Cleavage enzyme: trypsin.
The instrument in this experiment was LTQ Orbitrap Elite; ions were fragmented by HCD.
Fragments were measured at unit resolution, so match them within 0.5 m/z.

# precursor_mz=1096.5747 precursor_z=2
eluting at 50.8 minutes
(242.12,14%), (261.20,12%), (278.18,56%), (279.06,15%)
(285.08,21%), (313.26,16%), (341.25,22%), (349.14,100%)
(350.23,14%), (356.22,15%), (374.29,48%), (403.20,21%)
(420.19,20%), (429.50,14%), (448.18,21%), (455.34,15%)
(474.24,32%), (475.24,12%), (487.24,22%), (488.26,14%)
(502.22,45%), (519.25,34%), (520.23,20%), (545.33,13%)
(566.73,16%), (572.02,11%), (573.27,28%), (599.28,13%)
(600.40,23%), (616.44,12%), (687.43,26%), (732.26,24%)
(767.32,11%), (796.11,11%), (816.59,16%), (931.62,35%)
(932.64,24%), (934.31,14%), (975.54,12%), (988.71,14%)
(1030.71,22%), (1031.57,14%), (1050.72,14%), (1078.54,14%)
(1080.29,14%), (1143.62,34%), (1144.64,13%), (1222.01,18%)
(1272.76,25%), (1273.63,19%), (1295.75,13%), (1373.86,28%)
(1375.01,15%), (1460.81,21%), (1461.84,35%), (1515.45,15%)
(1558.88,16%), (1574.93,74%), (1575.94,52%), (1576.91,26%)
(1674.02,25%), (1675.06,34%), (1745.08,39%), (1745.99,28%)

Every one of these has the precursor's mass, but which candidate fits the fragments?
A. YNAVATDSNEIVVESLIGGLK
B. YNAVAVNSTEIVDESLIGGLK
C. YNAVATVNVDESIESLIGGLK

B
The matched b and y ions number 11 for A, 20 for B and 13 for C.

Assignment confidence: 99%
Identified fragments: b3 349.14, y15 1574.93, b2 278.18, y15 iso1 1575.94, y4 374.29, b5-NH3 502.22, y17 1745.08, y9 931.62, y11 1143.62, b5 519.25, y13 1373.86, y17 iso1 1745.99, y7 687.43, y12 1272.76, y16 1674.02, b7 732.26, y9 iso1 932.64, y6 or b6-H2O 600.40, y10 1030.71, y5 487.24, b4 448.18, y14 1460.81, a4 420.19, y12 iso1 1273.63, y8 816.59, y4-H2O 356.22, y13 iso1 1375.01, y2-H2O 242.12, b3 iso1 350.23, b2-NH3 261.20